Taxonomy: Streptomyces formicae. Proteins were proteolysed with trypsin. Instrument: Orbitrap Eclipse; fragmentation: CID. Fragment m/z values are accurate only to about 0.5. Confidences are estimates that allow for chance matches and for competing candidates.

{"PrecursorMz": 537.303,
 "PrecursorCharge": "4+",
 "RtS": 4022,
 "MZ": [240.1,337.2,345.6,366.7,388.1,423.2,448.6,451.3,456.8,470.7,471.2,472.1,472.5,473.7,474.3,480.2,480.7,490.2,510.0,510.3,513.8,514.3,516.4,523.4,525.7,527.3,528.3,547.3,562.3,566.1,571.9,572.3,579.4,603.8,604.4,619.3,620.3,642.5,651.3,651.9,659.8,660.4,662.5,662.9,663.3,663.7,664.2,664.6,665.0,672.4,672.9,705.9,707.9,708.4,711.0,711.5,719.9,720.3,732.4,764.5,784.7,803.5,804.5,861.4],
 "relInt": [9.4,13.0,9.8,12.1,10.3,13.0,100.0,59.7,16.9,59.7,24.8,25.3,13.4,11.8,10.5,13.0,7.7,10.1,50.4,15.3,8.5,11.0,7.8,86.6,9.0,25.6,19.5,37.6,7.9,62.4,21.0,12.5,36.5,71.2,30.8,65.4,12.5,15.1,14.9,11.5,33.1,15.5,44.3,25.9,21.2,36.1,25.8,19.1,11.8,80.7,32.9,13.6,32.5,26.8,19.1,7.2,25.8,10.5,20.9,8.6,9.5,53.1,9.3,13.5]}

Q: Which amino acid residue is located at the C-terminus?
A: That is lysine (K).

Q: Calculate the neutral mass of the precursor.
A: It comes to 2145.183 Da, via (m/z − 1.00728) × 4.

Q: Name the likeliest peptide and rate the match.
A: [TMTpro]-NAELAHLFTHEQK[TMTpro]
Conf.: secure
Could also be: n/a

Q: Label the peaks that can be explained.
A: 448.6 = y8+++, 523.4 = b11+++, 672.4 = y8++, 603.8 = y7++, 619.3 = b3, 566.1 = b12+++, 451.3 = y1, 470.7 = b6++, 803.5 = b5, 510.0 = y10+++, 547.3 = y6++, 579.4 = y2, 707.9 = y9++, 708.4 = y3, 719.9 = b10++, 527.3 = b7++, 732.4 = b4, 642.5 = b9-H2O++, 651.3 = b9++, 423.2 = y4++, 620.3 = b3 iso1, 490.2 = b2, 804.5 = b5 iso1, 764.5 = y10++, 562.3 = y2-NH3

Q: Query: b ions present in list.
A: b2, b3, b4, b5, b6, b7, b9, b10, b11 and b12.

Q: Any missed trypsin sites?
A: No, none.

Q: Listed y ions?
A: y1, y2, y3, y4, y6, y7, y8, y9 and y10.